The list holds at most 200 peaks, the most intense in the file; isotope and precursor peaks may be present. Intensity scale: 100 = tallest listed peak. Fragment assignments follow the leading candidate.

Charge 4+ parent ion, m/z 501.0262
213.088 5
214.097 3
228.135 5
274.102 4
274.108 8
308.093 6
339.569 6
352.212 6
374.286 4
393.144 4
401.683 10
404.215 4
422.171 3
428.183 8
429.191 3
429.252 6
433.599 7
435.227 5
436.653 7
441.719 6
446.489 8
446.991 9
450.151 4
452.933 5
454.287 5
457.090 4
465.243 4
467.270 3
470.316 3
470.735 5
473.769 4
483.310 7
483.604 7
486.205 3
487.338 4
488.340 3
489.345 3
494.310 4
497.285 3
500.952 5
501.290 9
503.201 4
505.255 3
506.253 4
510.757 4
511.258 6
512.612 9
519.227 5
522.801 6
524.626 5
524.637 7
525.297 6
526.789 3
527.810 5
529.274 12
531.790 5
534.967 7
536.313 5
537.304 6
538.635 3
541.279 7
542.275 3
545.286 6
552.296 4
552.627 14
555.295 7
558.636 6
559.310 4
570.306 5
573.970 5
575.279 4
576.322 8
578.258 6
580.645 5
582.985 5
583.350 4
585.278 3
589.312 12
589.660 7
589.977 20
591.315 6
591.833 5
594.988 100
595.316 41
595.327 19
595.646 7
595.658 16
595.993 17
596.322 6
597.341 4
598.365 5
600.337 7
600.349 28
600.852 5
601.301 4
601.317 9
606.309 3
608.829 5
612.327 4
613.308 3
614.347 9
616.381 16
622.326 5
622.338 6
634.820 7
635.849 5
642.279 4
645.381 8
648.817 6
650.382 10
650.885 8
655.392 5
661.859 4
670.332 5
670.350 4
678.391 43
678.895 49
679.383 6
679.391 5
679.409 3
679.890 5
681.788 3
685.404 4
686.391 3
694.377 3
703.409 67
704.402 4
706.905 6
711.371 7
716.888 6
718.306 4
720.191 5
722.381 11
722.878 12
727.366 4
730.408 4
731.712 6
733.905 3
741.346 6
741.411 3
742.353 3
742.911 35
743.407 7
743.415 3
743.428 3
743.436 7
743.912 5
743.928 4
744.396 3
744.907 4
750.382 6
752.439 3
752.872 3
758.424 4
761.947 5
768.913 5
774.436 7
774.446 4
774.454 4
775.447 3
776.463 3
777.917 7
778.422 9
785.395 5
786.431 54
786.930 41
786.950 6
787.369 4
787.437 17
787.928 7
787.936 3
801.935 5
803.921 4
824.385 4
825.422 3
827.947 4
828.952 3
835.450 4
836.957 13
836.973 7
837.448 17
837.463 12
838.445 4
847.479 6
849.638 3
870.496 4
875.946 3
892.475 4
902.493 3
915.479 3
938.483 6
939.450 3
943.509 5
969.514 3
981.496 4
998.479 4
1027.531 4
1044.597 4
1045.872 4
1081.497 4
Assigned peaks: 352.21 y(6)^2, 433.60 y(12)^3, 470.32 y(4)-NH3, 473.77 y(9)^2, 487.34 y(4), 524.63 y(15)^3, 591.83 y(11)-NH3^2, 598.37 y(5)-H2O, 600.35 y(11)^2, 600.85 y(11)^2 iso1, 616.38 y(5), 678.39 y(13)^2, 678.90 y(13)^2 iso1, 679.39 y(13)^2 iso2, 679.89 y(13)^2 iso3, 685.40 y(6)-H2O, 686.39 y(6)-NH3, 703.41 y(6), 733.91 y(14)-H2O^2, 742.91 y(14)^2, 743.41 y(14)^2 iso1, 743.42 y(14)^2 iso1, 743.91 y(14)^2 iso2, 774.44 y(7), 777.92 y(15)-NH3^2, 778.42 y(15)-NH3^2 iso1, 786.43 y(15)^2, 786.93 y(15)^2 iso1, 787.44 y(15)^2 iso2, 787.94 y(15)^2 iso3, 827.95 y(16)-H2O^2, 836.96 y(16)^2, 837.46 y(16)^2 iso1, 892.48 y(17)-NH3^2
Best match: TVQTSEGVRPTAASEARLK
Confidence in the match: probable, 90%
Elemental formula: C83H145N27O30; Calculated mass: 2000.0651 Da; Backbone bonds with an ion: 11 of 18; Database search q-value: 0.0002; Observed mass: 2000.076 Da; Residues whose order the peaks leave open: T1-Q3, R9-P10, T11-A12, A16-K19

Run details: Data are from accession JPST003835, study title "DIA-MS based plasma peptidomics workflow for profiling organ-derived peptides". Organism(s): Mus musculus. Experimental condition: material: liver; extract: endogenous peptide extract. No protease was used to prepare these peptides. Which instrument? timsTOF HT.